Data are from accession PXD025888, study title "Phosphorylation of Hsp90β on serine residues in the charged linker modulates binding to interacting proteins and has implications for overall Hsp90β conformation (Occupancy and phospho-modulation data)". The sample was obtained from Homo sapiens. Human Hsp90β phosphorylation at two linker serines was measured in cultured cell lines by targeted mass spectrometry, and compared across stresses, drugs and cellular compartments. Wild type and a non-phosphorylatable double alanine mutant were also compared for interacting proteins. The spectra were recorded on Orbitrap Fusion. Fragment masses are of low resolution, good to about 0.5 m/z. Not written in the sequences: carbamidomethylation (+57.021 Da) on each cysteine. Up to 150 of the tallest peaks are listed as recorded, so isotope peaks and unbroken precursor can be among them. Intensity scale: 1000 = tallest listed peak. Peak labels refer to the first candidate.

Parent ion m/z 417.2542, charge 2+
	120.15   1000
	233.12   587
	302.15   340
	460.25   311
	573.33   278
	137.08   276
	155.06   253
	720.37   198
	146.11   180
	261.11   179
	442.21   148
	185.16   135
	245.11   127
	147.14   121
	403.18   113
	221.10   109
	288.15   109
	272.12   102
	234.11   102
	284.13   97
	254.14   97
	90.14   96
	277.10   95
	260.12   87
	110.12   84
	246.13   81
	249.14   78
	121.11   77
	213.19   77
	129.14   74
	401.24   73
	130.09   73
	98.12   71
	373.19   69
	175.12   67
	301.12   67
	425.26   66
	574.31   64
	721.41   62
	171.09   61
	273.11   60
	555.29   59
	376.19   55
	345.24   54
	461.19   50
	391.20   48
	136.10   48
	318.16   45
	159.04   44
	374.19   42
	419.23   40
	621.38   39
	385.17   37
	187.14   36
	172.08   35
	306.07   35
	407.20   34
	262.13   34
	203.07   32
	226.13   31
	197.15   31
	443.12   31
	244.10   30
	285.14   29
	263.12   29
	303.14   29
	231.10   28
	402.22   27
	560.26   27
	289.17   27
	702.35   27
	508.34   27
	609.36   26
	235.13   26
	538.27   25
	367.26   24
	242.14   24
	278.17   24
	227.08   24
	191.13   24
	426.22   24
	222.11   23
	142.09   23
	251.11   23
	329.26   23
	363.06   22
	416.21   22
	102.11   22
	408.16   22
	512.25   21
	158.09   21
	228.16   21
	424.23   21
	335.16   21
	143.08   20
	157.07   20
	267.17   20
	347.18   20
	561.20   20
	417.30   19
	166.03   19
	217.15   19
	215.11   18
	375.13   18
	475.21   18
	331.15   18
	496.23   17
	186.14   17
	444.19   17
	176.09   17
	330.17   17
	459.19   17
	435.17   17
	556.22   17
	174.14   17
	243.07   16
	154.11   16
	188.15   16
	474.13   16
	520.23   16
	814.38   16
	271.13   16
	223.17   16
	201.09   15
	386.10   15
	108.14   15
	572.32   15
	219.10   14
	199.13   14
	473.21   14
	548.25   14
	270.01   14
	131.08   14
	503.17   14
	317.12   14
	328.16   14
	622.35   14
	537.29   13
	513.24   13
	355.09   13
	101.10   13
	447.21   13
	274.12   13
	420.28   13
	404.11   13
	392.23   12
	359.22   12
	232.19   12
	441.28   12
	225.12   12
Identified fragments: 155.06 y1 +K[Label:13C(6)15N(2)], 302.15 y2 +F, 403.18 y3 +T, 460.25 y4 +G, 573.33 y5 +I, 720.37 y6 +F, 261.11 b2 +IF, 137.08 y1-H2O, 284.13 y2-H2O, 385.17 y3-H2O, 442.21 y4-H2O, 555.29 y5-H2O, 702.35 y6-H2O, 233.12 a2, 120.15 imm(F), 404.11 y3+i, 461.19 y4+i, 556.22 y5-H2O+i, 574.31 y5+i, 721.41 y6+i
Interpretation: IFIGTFK[Label:13C(6)15N(2)] (0.99)
Modifications: a heavy SILAC label on K7
Theoretical neutral mass: 832.4938 Da
Mass error: +0.0 ppm
Share of listed intensity explained: 46%
Backbone bonds with an ion: 6 of 6
Neutral mass: 832.494 Da
Order taken from the database: none